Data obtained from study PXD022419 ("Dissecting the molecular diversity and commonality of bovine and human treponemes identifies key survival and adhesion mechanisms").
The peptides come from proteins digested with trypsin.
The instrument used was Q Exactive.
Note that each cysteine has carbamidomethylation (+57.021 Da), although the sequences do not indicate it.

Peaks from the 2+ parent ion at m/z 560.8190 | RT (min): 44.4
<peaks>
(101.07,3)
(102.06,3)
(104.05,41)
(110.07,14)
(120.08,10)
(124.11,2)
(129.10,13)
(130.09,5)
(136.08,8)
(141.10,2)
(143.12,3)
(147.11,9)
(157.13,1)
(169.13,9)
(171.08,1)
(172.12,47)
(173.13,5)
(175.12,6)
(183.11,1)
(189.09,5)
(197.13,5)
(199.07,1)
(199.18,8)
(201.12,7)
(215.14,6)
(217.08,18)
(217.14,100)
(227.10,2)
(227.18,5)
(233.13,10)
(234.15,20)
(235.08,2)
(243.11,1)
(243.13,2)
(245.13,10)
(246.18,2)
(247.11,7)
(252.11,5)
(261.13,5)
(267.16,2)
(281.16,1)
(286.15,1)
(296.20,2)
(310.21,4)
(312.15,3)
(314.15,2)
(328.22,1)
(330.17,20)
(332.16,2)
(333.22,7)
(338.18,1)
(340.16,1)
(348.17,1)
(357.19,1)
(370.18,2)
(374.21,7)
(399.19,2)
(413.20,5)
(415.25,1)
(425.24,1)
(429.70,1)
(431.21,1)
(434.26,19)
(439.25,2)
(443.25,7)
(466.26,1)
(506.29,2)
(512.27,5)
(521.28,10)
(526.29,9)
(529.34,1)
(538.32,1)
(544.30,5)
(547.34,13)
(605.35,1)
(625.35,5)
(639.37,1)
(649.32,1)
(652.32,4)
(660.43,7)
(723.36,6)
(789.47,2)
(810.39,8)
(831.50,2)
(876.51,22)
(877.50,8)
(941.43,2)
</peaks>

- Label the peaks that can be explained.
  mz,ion
147.11,y1 +K
234.15,y2 +S
333.22,y3 +V
434.26,y4 +T
547.34,y5 +I
660.43,y6 +I
789.47,y7 +E
876.51,y8 +S
245.13,b2 +ML
332.16,b3 +S
129.10,y1-H2O
130.09,y1-NH3
529.34,y5-H2O
314.15,b3-H2O
217.14,a2
173.13,internal LS-CO
183.11,internal LS-H2O
189.09,internal SE-CO
197.13,internal IT-H2O
199.07,internal SE-H2O
199.18,internal II-CO
201.12,internal LS
215.14,internal IT
217.08,internal SE
227.18,internal II
243.13,internal EI
310.21,internal IIT-H2O
312.15,internal LSE-H2O
328.22,internal IIT
330.17,internal LSE
443.25,internal LSEI
102.06,immonium E
104.05,immonium M

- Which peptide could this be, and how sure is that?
  MLSEIITVSK
Estimated confidence: near certain, 99%
Lower-ranked matches: none found
Probable co-eluting peptide: M[+15.9949]IINHNMSAMFAQR, 3+, precursor 560.60. Ions: y1 175.12, b2 261.13, b3 374.21, y4 521.28, y5 652.32, y6 723.36, y7 810.39